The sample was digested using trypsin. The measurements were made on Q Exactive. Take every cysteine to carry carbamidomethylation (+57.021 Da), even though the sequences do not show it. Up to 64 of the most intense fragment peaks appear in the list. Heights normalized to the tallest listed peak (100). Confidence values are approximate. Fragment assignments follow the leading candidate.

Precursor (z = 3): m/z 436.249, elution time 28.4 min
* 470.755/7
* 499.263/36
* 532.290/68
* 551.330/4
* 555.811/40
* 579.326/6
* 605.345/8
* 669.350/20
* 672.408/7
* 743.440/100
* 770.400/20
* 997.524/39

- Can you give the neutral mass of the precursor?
  1305.725 Da, obtained as 3 × (m/z − 1.00728).

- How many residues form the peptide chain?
  Peptide length = 12 residues.

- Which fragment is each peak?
  532.290 is y4, 669.350 is y5 +H, 770.400 is y6 +T, 470.755 is y8 2+ +GL, 997.524 is y9 +G, 499.263 is y9 2+, 555.811 is y10 2+ +I, 605.345 is y11 2+ +V

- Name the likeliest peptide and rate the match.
  PVIGGLTHPYPR
Conf.: 99%